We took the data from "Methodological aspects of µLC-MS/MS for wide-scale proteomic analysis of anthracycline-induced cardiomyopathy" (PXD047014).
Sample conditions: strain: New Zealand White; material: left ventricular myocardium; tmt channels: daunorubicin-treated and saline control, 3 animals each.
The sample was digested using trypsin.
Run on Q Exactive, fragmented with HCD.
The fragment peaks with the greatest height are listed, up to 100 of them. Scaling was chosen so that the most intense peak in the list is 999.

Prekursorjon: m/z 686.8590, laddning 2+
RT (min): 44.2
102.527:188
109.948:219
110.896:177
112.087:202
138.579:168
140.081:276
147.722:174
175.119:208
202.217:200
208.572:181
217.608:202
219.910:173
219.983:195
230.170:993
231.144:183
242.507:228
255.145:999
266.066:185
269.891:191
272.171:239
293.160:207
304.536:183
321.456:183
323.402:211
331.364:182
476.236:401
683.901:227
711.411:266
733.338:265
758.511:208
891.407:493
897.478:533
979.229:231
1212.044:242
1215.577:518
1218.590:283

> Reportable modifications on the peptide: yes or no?
Yes, the peptide bears a TMT 6/10/11-plex tag on the N-terminus.

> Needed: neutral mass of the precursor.
It comes to 1371.703 Da, via (m/z − 1.00728) × 2.

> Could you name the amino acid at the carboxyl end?
R, that is, arginine.

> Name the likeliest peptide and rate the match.
[TMT6plex]-MDGEATGPLPR
Estimated confidence: 99%
Alternative assignments: none close

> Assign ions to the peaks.
immonium R-NH3 = 112.087, y(1) = 175.119, whole tag = 230.170, y(2)-NH3 = 255.145, y(2) = 272.171, b(2) = 476.236, y(7) = 711.411, b(5) = 733.338, b(7) = 891.407, y(9) = 897.478

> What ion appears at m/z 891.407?
m/z 891.407 represents b(7), namely the first 7 residues (MDGEATG), charge 1+.

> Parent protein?
Pleckstrin homology-like domain family B member 1 (PHLDB1, A0A5F9DDJ2), residues 1153 to 1163.

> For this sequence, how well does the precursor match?
Calc. m/z 686.8582, error +1.1 ppm.

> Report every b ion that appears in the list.
b2, b5 and b7.